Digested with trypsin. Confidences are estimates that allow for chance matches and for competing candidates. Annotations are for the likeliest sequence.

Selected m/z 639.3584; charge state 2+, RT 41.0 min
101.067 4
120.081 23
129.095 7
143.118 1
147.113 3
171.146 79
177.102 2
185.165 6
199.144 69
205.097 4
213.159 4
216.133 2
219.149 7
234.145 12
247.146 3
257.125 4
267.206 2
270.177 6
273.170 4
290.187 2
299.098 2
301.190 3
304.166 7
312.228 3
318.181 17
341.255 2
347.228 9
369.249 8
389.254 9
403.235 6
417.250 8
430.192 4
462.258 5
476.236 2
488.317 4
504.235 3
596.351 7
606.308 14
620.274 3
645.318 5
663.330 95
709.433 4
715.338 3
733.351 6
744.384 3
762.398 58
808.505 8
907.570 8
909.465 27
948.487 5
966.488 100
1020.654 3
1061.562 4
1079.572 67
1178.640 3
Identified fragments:
147.113 y1
234.145 y2
347.228 y3
462.258 y4
606.308 y6
663.330 y7
762.398 y8
909.465 y9
966.488 y10
1079.572 y11
1178.640 y12
199.144 b2
312.228 b3
369.249 b4
216.133 y2-H2O
645.318 y7-H2O
744.384 y8-H2O
1061.562 y11-H2O
171.146 a2
341.255 a4
177.102 int. GF-CO
185.165 int. VI-CO
205.097 int. GF
213.159 int. VI
219.149 int. FV-CO
247.146 int. FV
304.166 int. GFV
318.181 int. IGF
417.250 int. VIGF
120.081 Imm-F
Rank 1: VVIGFVGGSDLSK, 99%
Mods: none; Monoisotopic mass: 1276.7027 Da; Precursor error: -0.4 ppm; Intensity explained: 85%; Bond coverage: 11 of 12; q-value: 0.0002; Neutral mass: 1276.702 Da